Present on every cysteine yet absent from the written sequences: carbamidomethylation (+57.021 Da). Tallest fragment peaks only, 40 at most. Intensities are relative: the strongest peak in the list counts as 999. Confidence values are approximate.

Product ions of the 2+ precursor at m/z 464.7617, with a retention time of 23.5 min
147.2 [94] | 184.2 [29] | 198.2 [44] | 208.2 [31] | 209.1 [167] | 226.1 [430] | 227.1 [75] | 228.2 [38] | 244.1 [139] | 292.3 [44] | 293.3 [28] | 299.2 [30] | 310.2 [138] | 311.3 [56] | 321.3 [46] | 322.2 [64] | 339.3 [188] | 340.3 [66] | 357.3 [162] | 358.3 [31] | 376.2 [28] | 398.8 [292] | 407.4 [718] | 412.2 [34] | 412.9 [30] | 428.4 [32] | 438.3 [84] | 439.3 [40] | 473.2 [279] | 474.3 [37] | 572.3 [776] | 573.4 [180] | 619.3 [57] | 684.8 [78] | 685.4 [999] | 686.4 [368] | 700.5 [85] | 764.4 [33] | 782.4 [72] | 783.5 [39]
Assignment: DKLVYYK [99%]
PTMs: none
Formula: C45H69N9O12
Monoisotopic mass: 927.5066 Da
Intensity explained: 79%
Cleavages seen: 6 of 6
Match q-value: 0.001
Protein: Penicillin-binding protein activator LpoB (MXAN_5684, Q1D0K1)
Position in protein: 164-170
Neutral mass: 927.509 Da
Residues the ladder does not order: none
Ion assignments:
y1 147.2
b2-H2O 226.1
b2 244.1
y2-H2O 292.3
y2 310.2
b3-H2O 339.3
b3 357.3
b3 isotope 358.3
y6++ 407.4
b4-H2O 438.3
y3 473.2
y3 isotope 474.3
y4 572.3
y4 isotope 573.4
b5 619.3
y5 685.4
y5 isotope 686.4
b6-H2O 764.4
b6 782.4
b6 isotope 783.5

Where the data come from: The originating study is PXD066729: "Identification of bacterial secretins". Cell envelopes isolated by mechanical breakage and differential centrifugation, Triton X-100 autolysis, ultracentrifugation, CsCl and sucrose gradients; nozzle-enriched fractions or SDS-PAGE bands trypsin-digested; label-free LC-MS/MS on Orbitrap Elite. Experimental condition: organism: Myxococcus xanthus; strain: DK1622; material: cell envelope. Peptides were produced with trypsin as the protease. Mass spectrometer: LTQ Orbitrap Elite. Fragmentation method: CID. Low-resolution MS/MS; allow 0.5 m/z on fragment masses.